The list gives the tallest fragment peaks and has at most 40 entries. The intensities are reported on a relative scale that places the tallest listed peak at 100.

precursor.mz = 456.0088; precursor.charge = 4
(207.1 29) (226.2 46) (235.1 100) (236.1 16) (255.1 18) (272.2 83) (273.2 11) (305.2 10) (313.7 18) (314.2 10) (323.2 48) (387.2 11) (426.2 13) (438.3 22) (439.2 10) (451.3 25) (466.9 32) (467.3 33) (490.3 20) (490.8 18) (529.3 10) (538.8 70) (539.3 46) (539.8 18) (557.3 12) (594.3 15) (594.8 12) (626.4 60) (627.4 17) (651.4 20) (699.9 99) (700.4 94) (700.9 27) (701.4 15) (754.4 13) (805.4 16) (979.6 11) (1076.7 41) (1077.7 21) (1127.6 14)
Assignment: STPHPPQPPKKPKEPR (prob. 99%)
Chemical formula: C82H133N25O22
Monoisotopic mass: 1820.0057 Da
Error: +0.2 ppm
Share of listed intensity explained: 44%
Backbone bonds with an ion: 8 of 15
Protein match: Coiled-coil domain-containing protein 8 (CCDC8, Q9H0W5)
Position in protein: 62-77
Species: Homo sapiens
Assigned peaks:
ion	m/z
y2-NH3	255.1
y2	272.2
y5++	313.7
y12+++	467.3
y8++	490.3
y4	529.3
y9++	538.8
y5	626.4
y5 M+1	627.4
y11++	651.4
y12++	699.9
y6	754.4
y8	979.6
y9	1076.7
y9 M+1	1077.7

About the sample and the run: Source organism: Homo sapiens. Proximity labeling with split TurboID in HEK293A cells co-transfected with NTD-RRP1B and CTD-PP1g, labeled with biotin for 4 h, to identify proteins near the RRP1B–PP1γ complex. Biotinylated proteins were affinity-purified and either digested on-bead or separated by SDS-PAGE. Experimental condition: strain: HEK293A; material: cells; genotype: co-transfected NTD-RRP1B and CTD-PP1g split TurboID; treatment: biotin labeling; time: 4 h biotin labeling; extract: streptavidin affinity purification, on-bead digestion. Protein digestion was performed with trypsin. Instrument used: LTQ Orbitrap. Fragmentation used: HCD. Expect fragment mass errors of up to 0.5 m/z.